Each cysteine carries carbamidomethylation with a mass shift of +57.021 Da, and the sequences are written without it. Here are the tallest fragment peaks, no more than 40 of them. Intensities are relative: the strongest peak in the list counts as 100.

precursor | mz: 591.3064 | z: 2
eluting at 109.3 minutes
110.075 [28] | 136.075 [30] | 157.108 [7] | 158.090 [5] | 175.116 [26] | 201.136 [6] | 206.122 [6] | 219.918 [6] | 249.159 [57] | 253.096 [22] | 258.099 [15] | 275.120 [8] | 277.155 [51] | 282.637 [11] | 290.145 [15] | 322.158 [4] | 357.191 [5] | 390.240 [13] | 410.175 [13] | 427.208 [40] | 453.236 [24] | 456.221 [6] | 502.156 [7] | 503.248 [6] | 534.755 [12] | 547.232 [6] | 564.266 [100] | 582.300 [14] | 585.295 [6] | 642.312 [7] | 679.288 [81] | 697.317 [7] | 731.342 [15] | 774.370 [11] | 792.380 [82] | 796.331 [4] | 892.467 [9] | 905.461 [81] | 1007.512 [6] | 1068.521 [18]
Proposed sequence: LYILDHHDR, probability 99%
PTMs: none; Formula: C53H80N16O15; Calculated mass: 1180.5989 Da; Mass error: -0.6 ppm; Precursor neutral mass: 1180.598 Da; Residues whose order the peaks leave open: none
Peak annotations: 136.075 = imm. Y, 157.108 = y1-H2O, 158.090 = y1-NH3, 175.116 = y1, 249.159 = a2, 253.096 = internal DH, 277.155 = b2, 282.637 = y4^2+, 290.145 = y2, 390.240 = b3, 410.175 = y3-NH3, 427.208 = y3, 453.236 = y7^2+, 534.755 = y8^2+, 547.232 = y4-NH3, 564.266 = y4, 582.300 = parent-H2O^2+, 679.288 = y5, 774.370 = y6-H2O, 792.380 = y6, 892.467 = b7, 905.461 = y7, 1007.512 = b8, 1068.521 = y8

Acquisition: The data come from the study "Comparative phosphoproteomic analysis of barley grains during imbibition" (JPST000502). Sample conditions: organism: Hordeum vulgare; strain: Golden Promise; material: embryo; extract: phosphopeptide enrichment (HAMMOC, titania). Protein cleavage by trypsin. MS/MS acquired on TripleTOF 5600.